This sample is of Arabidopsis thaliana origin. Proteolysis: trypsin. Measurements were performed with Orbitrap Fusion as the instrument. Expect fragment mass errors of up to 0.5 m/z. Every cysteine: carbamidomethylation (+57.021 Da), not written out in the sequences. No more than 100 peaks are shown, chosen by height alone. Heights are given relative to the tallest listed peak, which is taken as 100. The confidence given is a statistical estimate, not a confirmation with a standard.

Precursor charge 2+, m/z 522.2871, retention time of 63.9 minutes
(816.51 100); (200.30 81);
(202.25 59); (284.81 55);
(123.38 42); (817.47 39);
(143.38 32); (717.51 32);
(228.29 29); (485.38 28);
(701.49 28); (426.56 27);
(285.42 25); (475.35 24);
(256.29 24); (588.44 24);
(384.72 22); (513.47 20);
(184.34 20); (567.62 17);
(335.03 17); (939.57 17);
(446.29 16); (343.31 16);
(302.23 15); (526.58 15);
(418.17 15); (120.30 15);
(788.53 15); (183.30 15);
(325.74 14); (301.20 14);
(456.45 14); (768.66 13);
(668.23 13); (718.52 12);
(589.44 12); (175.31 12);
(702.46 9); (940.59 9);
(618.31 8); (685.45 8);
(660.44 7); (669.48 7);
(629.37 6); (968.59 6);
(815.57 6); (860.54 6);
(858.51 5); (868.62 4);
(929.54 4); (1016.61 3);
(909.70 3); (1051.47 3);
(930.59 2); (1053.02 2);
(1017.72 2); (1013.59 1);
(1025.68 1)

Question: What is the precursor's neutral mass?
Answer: The calculation (m/z − 1.00728) × 2 returns 1042.560 Da.

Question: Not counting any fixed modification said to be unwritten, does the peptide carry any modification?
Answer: No.

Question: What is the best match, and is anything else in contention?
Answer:
1) NIDLLWNR [very likely]

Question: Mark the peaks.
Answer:
175.31 y1
200.30 a2
228.29 b2
343.31 b3
456.45 b4 or y7-H2O++
475.35 y3
513.47 precursor-H2O++
588.44 y4
589.44 y4 M+1
701.49 y5
702.46 y5 M+1
816.51 y6
817.47 y6 M+1
929.54 y7
930.59 y7 M+1

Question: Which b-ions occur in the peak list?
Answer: b2 and b3.